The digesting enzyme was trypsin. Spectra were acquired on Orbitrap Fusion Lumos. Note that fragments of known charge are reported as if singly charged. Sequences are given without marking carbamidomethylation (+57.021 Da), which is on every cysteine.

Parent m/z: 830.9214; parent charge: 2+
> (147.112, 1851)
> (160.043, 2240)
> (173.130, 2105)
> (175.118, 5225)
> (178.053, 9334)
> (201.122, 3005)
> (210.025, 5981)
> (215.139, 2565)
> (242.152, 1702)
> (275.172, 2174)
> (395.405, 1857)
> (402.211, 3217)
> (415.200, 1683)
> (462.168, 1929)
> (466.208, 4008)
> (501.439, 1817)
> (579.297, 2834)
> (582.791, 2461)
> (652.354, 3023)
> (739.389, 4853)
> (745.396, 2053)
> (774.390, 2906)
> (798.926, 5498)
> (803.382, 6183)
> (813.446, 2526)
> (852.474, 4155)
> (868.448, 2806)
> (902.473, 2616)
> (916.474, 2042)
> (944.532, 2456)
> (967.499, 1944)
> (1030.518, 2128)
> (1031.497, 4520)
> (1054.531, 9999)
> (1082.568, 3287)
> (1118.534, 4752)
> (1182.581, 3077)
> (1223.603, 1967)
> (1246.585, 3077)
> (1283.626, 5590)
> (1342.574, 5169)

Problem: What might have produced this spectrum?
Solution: LSLTQSDISHIGSM[Oxidation]R
Confidence: secure, 99%

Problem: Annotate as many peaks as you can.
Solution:
1054.531: y10-CH4SO+
803.382: y7+
798.926: parent-CH4SO++
175.118: y1+
739.389: y7-CH4SO+
1118.534: y10+
1031.497: y9+
852.474: y8-CH4SO+
466.208: y4+
1082.568: b10+
402.211: y4-CH4SO+
1246.585: y11+
652.354: y6-CH4SO+
201.122: b2+
774.390: y14++
579.297: y5+
173.130: a2+
916.474: y8+
967.499: y9-CH4SO+

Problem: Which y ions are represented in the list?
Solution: y1, y4, y5, y7, y8, y9, y10, y11 and y14.

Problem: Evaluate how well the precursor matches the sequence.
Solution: m/z calculated: 830.9198. Resulting error: +1.9 ppm.

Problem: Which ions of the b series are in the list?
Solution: b2 and b10.

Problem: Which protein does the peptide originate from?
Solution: Core histone macro-H2A.2 (Macroh2a2, Q8CCK0), residues 197 to 211 (other genes whose proteins hold it: 1).